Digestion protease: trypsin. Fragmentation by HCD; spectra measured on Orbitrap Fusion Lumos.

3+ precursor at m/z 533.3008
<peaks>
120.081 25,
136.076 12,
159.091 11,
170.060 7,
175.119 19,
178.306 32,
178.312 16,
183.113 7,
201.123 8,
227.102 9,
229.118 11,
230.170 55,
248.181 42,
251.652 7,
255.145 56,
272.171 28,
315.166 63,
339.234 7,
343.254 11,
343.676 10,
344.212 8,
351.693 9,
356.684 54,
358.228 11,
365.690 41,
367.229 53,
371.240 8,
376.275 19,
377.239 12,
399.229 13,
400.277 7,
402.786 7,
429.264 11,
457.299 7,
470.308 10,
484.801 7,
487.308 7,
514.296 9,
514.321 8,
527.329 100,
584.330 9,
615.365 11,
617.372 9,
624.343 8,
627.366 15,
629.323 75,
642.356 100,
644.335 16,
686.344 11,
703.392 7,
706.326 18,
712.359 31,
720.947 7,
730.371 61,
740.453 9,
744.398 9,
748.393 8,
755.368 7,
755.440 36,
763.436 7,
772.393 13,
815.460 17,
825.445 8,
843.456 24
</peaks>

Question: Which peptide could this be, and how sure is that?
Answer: (tmt)-HFDTLLDGVVPR (confidence 99%)

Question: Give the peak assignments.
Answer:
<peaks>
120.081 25 immonium F,
136.076 12 ?,
159.091 11 ?,
170.060 7 ?,
175.119 19 y1,
178.306 32 ?,
178.312 16 ?,
183.113 7 ?,
201.123 8 int. LD-CO,
227.102 9 ?,
229.118 11 int. LD,
230.170 55 cleaved tag,
248.181 42 ?,
251.652 7 ?,
255.145 56 y2-NH3,
272.171 28 y2,
315.166 63 b3²⁺,
339.234 7 a1,
343.254 11 ?,
343.676 10 ?,
344.212 8 ?,
351.693 9 ?,
356.684 54 b4-H2O²⁺,
358.228 11 ?,
365.690 41 b4²⁺,
367.229 53 b1,
371.240 8 y3,
376.275 19 ?,
377.239 12 ?,
399.229 13 ?,
400.277 7 ?,
402.786 7 ?,
429.264 11 ?,
457.299 7 ?,
470.308 10 y4,
484.801 7 ?,
487.308 7 ?,
514.296 9 b2,
514.321 8 ?,
527.329 100 y5,
584.330 9 ?,
615.365 11 ?,
617.372 9 ?,
624.343 8 y6-H2O,
627.366 15 ?,
629.323 75 b3,
642.356 100 y6,
644.335 16 ?,
686.344 11 ?,
703.392 7 b11-H2O²⁺,
706.326 18 ?,
712.359 31 b4-H2O,
720.947 7 ?,
730.371 61 b4,
740.453 9 ?,
744.398 9 ?,
748.393 8 ?,
755.368 7 ?,
755.440 36 y7,
763.436 7 ?,
772.393 13 ?,
815.460 17 a5,
825.445 8 b5-H2O,
843.456 24 b5
</peaks>